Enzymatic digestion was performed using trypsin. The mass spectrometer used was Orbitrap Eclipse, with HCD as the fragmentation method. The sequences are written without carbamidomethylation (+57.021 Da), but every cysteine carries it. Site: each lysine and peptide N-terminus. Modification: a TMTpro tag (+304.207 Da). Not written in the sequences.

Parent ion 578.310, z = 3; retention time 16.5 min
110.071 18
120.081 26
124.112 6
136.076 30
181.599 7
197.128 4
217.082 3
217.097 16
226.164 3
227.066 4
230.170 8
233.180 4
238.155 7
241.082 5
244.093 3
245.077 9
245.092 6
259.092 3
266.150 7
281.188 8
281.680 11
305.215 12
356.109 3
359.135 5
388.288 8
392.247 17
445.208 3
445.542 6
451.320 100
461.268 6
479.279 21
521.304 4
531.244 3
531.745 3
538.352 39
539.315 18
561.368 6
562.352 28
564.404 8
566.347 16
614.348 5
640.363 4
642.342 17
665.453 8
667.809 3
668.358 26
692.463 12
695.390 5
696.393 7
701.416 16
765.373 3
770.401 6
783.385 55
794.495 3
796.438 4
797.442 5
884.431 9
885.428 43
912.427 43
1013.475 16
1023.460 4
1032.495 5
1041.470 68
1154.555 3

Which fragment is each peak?
451.320 is y1, 226.164 is y1^2+, 692.463 is y3, 392.247 is b1, 539.315 is b2, 668.358 is b3, 783.385 is b4, 912.427 is b5, 1041.470 is b6, 1154.555 is b7, 561.368 is y2-18, 562.352 is y2-17, 281.680 is y2-17^2+, 521.304 is b2-18, 765.373 is b4-18, 1023.460 is b6-18, 640.363 is a3, 884.431 is a5, 1013.475 is a6, 217.082 is internal ED-28, 227.066 is internal ED-18, 241.082 is internal EE-18, 245.077 is internal ED, 259.092 is internal EE, 120.081 is immonium F, 305.215 is intact tag

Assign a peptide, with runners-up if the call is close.
* SFEDEEIQK (confidence 0.90)

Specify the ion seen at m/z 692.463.
mz=692.463; ion=y3; description=the last 3 residues (IQK), charge 1+

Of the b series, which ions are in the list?
b1, b2, b3, b4, b5, b6 and b7.